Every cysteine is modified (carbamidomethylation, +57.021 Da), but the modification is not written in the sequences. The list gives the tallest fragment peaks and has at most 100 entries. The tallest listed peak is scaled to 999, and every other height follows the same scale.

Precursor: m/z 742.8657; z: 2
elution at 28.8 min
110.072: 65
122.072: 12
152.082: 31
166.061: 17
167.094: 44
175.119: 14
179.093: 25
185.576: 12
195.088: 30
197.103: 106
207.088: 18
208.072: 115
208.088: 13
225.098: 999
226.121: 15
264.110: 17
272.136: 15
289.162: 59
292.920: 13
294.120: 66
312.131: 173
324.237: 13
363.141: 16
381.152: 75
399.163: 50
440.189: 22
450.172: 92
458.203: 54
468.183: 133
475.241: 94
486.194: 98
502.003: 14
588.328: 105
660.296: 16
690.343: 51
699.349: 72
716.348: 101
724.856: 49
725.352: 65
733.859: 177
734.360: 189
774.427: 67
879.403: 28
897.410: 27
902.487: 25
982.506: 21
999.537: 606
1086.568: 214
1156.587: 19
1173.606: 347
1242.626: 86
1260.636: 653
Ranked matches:
1. SHSSSPQSVLWNR (firm, 99%)
Modified residues: none
Calculated mass: 1483.7168 Da
Bond coverage: 11 of 12
Source protein: Phosphatidylinositol-3,5-bisphosphate 3-phosphatase MTMR14 (MTMR14, Q8NCE2)
Protein positions: 481-493
Protein's organism: Homo sapiens
Neutral mass: 1483.717 Da
Peak labels: imm H 110.072, y1 175.119, a2 197.103, b2-H2O 207.088, b2 225.098, internal-PQ 226.121, y2-NH3 272.136, y2 289.162, b3-H2O 294.120, b3 312.131, b4-H2O 381.152, b4 399.163, a5 458.203, b5-H2O 468.183, y3 475.241, b5 486.194, y4 588.328, y12-H2O²⁺ 690.343, y12²⁺ 699.349, parent-H2O²⁺ 733.859, parent-NH3²⁺ 734.360, y6 774.427, b9-H2O 879.403, b9 897.410, y7 902.487, y8-NH3 982.506, y8 999.537, y9 1086.568, y10-NH3 1156.587, y10 1173.606, y11-H2O 1242.626, y11 1260.636

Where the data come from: The sample analysed here came from Homo sapiens. Proteolysis: trypsin. Frag. method: HCD.